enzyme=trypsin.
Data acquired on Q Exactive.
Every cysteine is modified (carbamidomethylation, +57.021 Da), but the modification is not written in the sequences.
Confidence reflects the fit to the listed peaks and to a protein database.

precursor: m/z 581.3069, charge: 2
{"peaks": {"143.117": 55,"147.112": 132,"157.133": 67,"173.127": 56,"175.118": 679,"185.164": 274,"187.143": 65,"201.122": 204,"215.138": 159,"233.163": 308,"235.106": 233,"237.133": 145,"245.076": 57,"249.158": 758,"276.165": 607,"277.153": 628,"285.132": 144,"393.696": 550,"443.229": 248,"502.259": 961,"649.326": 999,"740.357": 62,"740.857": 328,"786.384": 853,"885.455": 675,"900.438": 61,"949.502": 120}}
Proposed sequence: YIVHFPETR, probability 0.99
Mods: none | Calculated mass: 1160.5978 Da | Precursor error: +1.2 ppm | Backbone bonds with an ion: 6 of 8 | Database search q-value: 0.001 | Observed mass: 1160.599 Da | Order taken from the database: Y1-I2, P6-E7
Matched peaks: y1 at 175.118 | y2 at 276.165 | y4 at 502.259 | y5 at 649.326 | y6 at 786.384 | y6^2+ at 393.696 | y7 at 885.455 | y7^2+ at 443.229 | b2 at 277.153 | a2 at 249.158 | internal VH at 237.133 | internal HF at 285.132